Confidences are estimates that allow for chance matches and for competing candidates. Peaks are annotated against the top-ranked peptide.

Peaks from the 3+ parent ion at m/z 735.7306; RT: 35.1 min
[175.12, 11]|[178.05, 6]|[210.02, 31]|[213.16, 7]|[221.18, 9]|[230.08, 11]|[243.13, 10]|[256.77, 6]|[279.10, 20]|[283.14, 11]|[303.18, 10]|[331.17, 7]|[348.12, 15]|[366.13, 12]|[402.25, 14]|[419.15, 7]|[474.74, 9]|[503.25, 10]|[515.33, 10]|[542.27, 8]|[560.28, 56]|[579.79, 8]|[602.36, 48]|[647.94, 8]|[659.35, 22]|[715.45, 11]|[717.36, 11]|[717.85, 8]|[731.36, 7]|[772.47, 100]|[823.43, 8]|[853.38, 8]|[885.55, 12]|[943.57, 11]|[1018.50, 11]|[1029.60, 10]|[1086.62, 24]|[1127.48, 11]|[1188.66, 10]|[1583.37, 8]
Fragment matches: y1 +R at 175.12, y2 +Q at 303.18, y3 +V at 402.25, y4 +I at 515.33, y5 +S at 602.36, y6 +L at 715.45, y7 +G at 772.47, y8 +L at 885.55, y10 +SG at 1029.60, y11 +G at 1086.62, b5²⁺ at 331.17, b9 at 1018.50, b10²⁺ +T at 560.28, b14²⁺ at 717.36, b11-H2O²⁺ at 579.79, a2 at 283.14, internal-IV at 213.16
Possible identities:
1) FYRPPGQTATGSGLGLSIVQR (confident, 99%)
Modified residues: none
Chemical formula: C98H157N29O29
Calculated mass: 2204.1702 Da
Precursor mass error: -0.1 ppm
Neutral mass: 2204.170 Da

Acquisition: Protease used: trypsin. Spectrometer: Q Exactive Plus.